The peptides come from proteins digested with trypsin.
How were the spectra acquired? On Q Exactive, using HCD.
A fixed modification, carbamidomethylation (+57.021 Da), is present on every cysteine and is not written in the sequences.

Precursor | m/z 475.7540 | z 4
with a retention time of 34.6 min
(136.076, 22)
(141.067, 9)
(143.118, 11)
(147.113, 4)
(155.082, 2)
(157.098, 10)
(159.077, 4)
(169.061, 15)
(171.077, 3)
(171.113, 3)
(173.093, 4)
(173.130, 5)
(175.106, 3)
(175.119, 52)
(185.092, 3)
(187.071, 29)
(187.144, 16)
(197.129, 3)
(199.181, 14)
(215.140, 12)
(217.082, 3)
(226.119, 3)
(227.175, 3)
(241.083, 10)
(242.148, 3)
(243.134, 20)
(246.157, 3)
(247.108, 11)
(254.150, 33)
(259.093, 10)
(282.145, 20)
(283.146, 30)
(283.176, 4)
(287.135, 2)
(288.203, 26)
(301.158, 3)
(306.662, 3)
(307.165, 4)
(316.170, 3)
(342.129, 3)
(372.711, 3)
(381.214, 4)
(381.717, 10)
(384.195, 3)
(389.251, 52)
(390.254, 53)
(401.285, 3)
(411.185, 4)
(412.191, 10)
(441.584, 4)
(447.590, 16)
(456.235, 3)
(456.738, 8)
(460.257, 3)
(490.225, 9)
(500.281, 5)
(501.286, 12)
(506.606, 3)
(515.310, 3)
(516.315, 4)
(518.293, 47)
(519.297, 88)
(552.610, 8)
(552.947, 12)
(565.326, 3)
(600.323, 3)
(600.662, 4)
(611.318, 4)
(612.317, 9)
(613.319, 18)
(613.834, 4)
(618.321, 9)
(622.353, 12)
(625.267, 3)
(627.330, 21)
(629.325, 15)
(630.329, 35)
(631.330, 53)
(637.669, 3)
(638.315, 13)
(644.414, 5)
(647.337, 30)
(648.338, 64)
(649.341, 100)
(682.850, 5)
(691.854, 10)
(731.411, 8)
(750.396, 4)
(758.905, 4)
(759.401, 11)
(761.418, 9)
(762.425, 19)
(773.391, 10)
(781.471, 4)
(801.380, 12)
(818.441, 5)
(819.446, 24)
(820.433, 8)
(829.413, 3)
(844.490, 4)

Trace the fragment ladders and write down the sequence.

The neutral mass calculated from the precursor m/z 475.7540 and charge 4+ is 1898.987 Da.

From a start of water plus a proton (19.018), the y ions read from the C-terminal end:
y1 175.119: +156.101 = R
y2 288.203: +113.084 = L/I
y3 401.285: +113.082 = L/I
y4 516.315: +115.030 = D
y5 644.414: +128.099 = K
y6 781.471: +137.057 = H
What remains between the final y ion and the whole peptide (MH+)? 1118.52 = a gap, left open

b-ion series, N-terminus onward, starting at 1.007 (a proton):
b2 227.175: +226.168 = tentatively L/I + L/I
b4 518.293: +291.118 = a gap (could be Q + Y, in either order)
b5 647.337: +129.044 = E

Between the cleavages of b 647.337 and y 781.471, by the precursor mass: 472.19 = a gap, left open

Result: [gap 226.168][gap 291.118]E[gap 472.19]HKDLLR, incomplete where a mass is shown. L = Leu or Ile.

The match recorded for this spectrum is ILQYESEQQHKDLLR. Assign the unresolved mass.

IL weighs 226.168, for the gap of 226.168.
QY weighs 291.122, for the gap of 291.118.
SEQQ weighs 472.192, for the gap of 472.19.
The whole peptide comes to 1898.985 Da, against 1898.987 measured.

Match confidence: 0.99
Fragment assignments:
136.076: immonium Y
175.119: y1
199.181: a2
227.175: b2
288.203: y2
401.285: y3
500.281: b4-H2O
516.315: y4
518.293: b4
519.297: y8^2
618.321: y10-H2O^2
627.330: y10^2
629.325: b5-H2O
644.414: y5
647.337: b5
682.850: y11-H2O^2
691.854: y11^2
773.391: y12^2
781.471: y6